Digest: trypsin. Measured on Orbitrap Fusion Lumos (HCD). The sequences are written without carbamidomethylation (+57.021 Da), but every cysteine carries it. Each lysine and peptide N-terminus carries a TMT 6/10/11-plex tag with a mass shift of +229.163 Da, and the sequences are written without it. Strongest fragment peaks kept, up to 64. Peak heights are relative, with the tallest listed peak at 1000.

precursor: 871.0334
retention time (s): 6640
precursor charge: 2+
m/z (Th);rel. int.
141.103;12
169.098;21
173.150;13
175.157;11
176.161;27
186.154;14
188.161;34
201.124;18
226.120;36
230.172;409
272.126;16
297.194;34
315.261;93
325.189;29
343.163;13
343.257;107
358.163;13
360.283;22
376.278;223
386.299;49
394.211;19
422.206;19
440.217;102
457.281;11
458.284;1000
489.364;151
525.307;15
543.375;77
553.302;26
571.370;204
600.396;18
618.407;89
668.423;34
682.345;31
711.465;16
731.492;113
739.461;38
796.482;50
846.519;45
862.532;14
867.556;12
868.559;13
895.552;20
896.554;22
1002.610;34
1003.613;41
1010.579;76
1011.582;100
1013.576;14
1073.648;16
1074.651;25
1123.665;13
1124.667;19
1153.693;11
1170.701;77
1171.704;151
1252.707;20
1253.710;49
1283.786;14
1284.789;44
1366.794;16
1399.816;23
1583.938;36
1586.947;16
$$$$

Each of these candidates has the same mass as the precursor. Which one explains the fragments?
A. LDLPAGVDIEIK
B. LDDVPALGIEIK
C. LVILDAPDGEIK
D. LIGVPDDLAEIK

A, LDLPAGVDIEIK.

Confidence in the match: 99%
Ion assignments: internal PA-28 = 141.10, internal PA = 169.10, internal PAG = 226.12, tag ion = 230.17, internal GVD = 272.13, a1 = 315.26, internal PAGV = 325.19, internal AGVD = 343.16, b1 = 343.26, internal DIE = 358.16, y1 = 376.28, internal PAGVD = 440.22, b2 = 458.28, y2 = 489.36, a3 = 543.38, internal PAGVDI = 553.30, b3 = 571.37, y3-18 = 600.40, y3 = 618.41, b4 = 668.42, a5 = 711.47, y4 = 731.49, b5 = 739.46, b6 = 796.48, y5 = 846.52, a7 = 867.56, a7 13C = 868.56, b7 = 895.55, b7 13C = 896.55, y7 = 1002.61, y7 13C = 1003.61, b8 = 1010.58, y8 = 1073.65, b9 = 1123.67, y9 = 1170.70, b10 = 1252.71, y10 = 1283.79